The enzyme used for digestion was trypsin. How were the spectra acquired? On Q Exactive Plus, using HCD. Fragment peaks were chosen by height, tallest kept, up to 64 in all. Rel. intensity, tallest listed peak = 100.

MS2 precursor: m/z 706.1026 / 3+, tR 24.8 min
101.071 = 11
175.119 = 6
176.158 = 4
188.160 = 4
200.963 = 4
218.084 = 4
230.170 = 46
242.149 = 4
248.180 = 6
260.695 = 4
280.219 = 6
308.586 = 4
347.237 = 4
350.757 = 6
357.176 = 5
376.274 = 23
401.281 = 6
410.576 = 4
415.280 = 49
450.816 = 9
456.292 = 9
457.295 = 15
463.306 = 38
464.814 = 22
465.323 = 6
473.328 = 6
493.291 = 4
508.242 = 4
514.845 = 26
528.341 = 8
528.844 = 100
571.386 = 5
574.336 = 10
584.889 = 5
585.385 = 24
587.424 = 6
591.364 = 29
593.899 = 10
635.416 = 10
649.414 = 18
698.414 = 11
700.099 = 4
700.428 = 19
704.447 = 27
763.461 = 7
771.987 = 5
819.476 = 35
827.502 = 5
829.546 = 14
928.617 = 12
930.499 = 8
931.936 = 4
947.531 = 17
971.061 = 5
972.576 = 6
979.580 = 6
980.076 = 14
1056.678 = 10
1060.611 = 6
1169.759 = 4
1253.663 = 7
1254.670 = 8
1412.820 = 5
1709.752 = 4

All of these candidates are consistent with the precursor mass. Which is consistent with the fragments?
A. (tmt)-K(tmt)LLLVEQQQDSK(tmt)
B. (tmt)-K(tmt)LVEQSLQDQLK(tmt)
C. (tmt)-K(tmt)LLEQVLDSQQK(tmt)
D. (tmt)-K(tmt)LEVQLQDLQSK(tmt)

The peptide is (tmt)-K(tmt)LEVQLQDLQSK(tmt) (D). In terms of matched b and y ions, the counts are 5 for A, 8 for B, 6 for C and 20 for D.

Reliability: almost certain, 99%
Ion assignments: 376.274 y1, 463.306 y2, 591.364 y3, 704.447 y4, 819.476 y5, 947.531 y6, 1060.611 y7, 587.424 b1, 350.757 b2^2+, 829.546 b3, 415.280 b3^2+, 928.617 b4, 464.814 b4^2+, 1056.678 b5, 528.844 b5^2+, 1169.759 b6, 585.385 b6^2+, 649.414 b7^2+, 763.461 b9^2+, 827.502 b10^2+, 574.336 y3-17, 930.499 y6-17, 698.414 b8-17^2+, 700.099 precursor-18^3+, 700.428 precursor-17^3+, 242.149 int QL, 357.176 int EVQ, 101.071 immonium Q, 230.170 whole tag